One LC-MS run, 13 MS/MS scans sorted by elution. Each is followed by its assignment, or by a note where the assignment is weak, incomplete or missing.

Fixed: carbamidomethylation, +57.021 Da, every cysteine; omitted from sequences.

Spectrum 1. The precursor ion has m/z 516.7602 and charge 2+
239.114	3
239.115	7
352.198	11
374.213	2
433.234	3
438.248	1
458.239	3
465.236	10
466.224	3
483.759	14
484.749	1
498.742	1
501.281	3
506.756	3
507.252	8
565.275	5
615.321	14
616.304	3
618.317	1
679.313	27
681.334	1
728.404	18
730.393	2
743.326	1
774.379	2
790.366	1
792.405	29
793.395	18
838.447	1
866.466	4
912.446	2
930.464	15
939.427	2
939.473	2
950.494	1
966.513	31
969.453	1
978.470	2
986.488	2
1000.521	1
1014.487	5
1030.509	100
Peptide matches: no confident match
Observed mass: 1031.506 Da

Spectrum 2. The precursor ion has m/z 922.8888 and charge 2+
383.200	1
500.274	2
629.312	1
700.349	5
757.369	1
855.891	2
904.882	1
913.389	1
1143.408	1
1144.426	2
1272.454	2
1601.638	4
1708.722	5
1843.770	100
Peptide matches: no peptide assigned
Observed mass: 1843.763 Da

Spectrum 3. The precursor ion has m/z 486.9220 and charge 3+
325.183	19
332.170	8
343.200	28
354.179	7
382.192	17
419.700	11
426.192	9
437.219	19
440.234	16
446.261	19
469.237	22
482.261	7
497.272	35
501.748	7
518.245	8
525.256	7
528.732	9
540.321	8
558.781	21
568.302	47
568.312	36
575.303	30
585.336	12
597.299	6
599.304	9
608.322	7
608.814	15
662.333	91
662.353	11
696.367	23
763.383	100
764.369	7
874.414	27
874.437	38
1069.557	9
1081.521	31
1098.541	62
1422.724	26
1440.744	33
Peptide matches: {"DKVPGAQTSEDLAK": "99%"}
Mods: none | Protein match: Internal (Core) protein (A0A6M4B765) | Observed mass: 1457.744 Da
Fragment matches: b3-H2O+ (325.183), b3+ (343.200), internal-PGAQ (354.179), y7++ (382.192), y8-H2O++ (437.219), y4+ (446.261), b5+ (497.272), y11++ (558.781), b6+ (568.312), y5+ (575.303), y12-H2O++ (599.304), y6+ (662.333), b7+ (696.367), y7+ (763.383), y8-NH3+ (874.414), y11-H2O+ (1098.541)

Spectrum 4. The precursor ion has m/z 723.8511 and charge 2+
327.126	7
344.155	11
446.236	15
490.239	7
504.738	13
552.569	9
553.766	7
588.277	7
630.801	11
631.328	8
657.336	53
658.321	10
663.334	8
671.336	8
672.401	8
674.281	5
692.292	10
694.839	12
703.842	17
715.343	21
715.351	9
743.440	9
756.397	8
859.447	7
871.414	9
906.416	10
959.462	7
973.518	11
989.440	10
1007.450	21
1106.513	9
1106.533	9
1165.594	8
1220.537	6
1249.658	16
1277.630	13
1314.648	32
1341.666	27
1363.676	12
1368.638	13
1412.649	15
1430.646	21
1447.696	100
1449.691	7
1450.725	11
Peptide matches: no peptide assigned
Observed mass: 1445.688 Da

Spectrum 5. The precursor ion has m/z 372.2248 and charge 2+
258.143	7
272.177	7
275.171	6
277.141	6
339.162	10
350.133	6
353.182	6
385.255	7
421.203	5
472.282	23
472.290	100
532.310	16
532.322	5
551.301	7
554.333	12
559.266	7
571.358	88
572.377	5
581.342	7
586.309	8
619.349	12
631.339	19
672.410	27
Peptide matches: {"ATVTVPR": "85%", "another sequence or form": "15%"}
Mods: none | Observed mass: 742.435 Da
Fragment matches: b5+ (472.282), y4+ (472.290), y5-NH3+ (554.333), y5+ (571.358), y6+ (672.410)

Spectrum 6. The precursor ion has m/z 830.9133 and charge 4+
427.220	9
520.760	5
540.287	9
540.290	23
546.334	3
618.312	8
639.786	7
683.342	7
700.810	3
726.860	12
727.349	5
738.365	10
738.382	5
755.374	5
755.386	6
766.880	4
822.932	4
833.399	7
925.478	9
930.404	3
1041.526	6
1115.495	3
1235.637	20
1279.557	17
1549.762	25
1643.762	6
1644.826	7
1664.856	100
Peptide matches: unidentified
Observed mass: 3319.624 Da

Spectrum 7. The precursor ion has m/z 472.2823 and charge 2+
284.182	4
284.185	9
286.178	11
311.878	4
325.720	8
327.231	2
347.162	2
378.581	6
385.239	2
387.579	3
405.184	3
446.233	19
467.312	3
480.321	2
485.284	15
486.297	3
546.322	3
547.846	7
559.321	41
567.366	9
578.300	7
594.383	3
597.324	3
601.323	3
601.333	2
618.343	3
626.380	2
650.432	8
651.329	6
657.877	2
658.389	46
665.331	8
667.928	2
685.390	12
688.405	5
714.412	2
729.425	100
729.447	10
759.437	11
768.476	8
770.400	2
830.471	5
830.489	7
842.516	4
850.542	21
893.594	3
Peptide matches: {"TLAVLVDGR": "95%"}
Mods: none | Observed mass: 942.550 Da
Fragment matches: b3+ (286.178), y3+ (347.162), b4+ (385.239), y4+ (446.233), b5-H2O+ (480.321), y5+ (559.321), y6+ (658.389), y7+ (729.425), y8+ (842.516)

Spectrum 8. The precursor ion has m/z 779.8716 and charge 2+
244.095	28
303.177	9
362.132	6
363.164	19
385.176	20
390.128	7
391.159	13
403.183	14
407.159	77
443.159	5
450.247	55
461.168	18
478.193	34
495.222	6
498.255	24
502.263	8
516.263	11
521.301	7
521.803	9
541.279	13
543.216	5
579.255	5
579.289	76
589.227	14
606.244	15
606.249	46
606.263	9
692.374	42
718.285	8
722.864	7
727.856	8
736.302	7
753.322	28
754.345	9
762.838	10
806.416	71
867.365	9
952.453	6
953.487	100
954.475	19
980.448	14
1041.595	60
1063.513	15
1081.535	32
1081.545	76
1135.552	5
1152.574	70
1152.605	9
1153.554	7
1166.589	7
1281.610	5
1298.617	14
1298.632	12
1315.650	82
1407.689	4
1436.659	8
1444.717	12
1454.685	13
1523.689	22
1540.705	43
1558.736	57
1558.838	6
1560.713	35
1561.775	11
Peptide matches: no peptide assigned
Observed mass: 1557.729 Da

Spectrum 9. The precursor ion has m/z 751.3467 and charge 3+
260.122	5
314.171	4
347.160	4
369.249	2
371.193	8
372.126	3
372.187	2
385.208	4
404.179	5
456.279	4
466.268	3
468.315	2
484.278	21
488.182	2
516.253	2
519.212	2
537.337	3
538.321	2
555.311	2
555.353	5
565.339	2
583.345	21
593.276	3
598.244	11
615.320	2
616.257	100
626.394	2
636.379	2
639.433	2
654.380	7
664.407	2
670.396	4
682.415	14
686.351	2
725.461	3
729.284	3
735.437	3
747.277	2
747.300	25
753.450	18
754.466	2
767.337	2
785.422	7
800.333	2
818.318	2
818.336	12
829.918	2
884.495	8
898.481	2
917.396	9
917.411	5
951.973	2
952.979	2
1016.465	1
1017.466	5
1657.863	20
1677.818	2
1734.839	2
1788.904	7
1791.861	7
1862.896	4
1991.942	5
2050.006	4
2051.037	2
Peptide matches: {"EMEAGGETYSDAIAMAHDLIK": "90%"}
Mods: none | Protein match: Phage protein (A0A6M4BD45) | Observed mass: 2251.018 Da
Fragment matches: b3-H2O+ (372.126), y8+ (898.481), y15+ (1677.818), y16+ (1734.839), y17+ (1791.861), y18+ (1862.896), y19+ (1991.942)

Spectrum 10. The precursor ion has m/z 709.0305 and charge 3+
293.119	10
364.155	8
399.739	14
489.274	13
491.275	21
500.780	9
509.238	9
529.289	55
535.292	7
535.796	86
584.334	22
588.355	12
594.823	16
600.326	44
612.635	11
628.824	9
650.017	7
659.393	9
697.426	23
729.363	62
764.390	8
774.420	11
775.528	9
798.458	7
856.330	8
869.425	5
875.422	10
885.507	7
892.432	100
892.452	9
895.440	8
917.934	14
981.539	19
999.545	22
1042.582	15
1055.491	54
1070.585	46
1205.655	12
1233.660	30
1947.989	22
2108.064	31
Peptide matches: unidentified
Observed mass: 2124.070 Da

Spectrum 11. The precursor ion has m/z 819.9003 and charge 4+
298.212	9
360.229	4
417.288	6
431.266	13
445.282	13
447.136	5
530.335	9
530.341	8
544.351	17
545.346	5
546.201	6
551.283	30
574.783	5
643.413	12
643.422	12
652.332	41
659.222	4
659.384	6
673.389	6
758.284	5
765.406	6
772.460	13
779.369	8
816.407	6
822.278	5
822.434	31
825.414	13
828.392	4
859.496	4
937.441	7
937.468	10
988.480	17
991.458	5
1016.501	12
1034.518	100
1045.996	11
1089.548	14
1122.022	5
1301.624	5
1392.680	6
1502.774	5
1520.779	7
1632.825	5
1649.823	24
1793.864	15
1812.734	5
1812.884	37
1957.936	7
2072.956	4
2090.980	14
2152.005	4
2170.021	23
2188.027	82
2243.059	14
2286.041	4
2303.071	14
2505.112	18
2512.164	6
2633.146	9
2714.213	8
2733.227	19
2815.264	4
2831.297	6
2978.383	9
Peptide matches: {"IALFVVESDDPDYYEKPFNPDGITPGSYK": "99%"}
Mods: none | Protein match: Uncharacterized protein (A0A6M4B9T0) | Observed mass: 3275.572 Da
Fragment matches: b3+ (298.212), internal-LFV (360.229), a4+ (417.288), internal-ALFV (431.266), b4+ (445.282), internal-ESDD (447.136), b5+ (544.351), y5+ (551.283), y11++ (574.783), b6+ (643.422), y6+ (652.332), y7+ (765.406), b7+ (772.460), y15-H2O++ (816.407), y8+ (822.434), y15++ (825.414), b8+ (859.496), y9+ (937.468), y17++ (988.480), y10-H2O+ (1016.501), y10+ (1034.518), y18++ (1045.996), b10+ (1089.548), b19++ (1122.022), b12+ (1301.624), y13+ (1392.680), y14-H2O+ (1502.774), y14+ (1520.779), y15+ (1649.823), y16+ (1812.884), y17-H2O+ (1957.936), y18-H2O+ (2072.956), y18+ (2090.980), y19-H2O+ (2170.021), y19+ (2188.027), b19+ (2243.059), y20-NH3+ (2286.041), y20+ (2303.071), y22+ (2505.112), b22+ (2512.164), y24+ (2733.227), y25-NH3+ (2815.264)

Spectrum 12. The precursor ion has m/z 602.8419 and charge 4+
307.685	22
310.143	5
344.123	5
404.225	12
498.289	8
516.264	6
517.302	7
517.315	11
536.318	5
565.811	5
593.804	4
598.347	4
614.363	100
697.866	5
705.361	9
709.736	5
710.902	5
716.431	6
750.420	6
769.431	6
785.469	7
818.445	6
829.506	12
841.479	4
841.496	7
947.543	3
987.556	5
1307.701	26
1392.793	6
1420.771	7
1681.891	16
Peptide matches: {"GPQPPDILKPTYIFGGIPLTQR": "90%"}
Mods: none | Protein match: Uncharacterized protein (A0A6M4B9T0) | Observed mass: 2407.338 Da
Fragment matches: y5++ (307.685), internal-PPD (310.143), y3+ (404.225), y4+ (517.315), p-H2O++++ (598.347), y5+ (614.363), b7+ (705.361), b13++ (710.902), b8+ (818.445), y8+ (841.496), b12+ (1307.701), a13+ (1392.793), b13+ (1420.771), b16+ (1681.891)

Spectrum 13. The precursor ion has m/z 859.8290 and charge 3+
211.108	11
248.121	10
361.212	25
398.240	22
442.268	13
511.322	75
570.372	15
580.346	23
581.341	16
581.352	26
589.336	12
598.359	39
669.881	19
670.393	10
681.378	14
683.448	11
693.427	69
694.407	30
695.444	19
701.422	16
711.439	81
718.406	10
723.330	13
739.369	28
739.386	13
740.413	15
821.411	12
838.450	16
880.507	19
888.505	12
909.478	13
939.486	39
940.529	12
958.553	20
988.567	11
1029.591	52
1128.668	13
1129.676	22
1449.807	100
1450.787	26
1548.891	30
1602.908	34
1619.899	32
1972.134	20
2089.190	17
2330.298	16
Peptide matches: {"IVNAISLPAQSAGNLVAGVTIVQLTQ": "90%"}
Mods: none | Protein match: Virion protein (A0A6M4B7P5) | Observed mass: 2576.465 Da
Fragment matches: y2+ (248.121), y3+ (361.212), b4+ (398.240), internal-TIVQ (442.268), b5+ (511.322), b6-H2O+ (580.346), b6+ (598.359), a7+ (683.448), b7-H2O+ (693.427), b7-NH3+ (694.407), y6+ (701.422), b7+ (711.439), y9-H2O+ (940.529), y9+ (958.553), y10+ (1029.591), y11+ (1128.668), b15+ (1449.807), b16+ (1548.891), b17-NH3+ (1602.908), b17+ (1619.899), b21-H2O+ (1972.134), b22+ (2089.190), b24+ (2330.298)

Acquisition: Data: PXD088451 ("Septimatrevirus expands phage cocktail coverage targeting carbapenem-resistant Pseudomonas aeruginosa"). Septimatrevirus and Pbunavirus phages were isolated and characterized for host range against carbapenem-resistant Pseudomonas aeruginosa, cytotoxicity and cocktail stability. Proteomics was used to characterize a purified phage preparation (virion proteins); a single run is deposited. Proteins extracted in SDT buffer at 95°C, FASP digestion with trypsin, peptides extracted with formic acid/acetonitrile into PEG-preloaded vials; nanoLC (RSLC, 2-column, 108 min) DDA on timsTOF HT. The protease used was trypsin. Instrument used: timsTOF HT.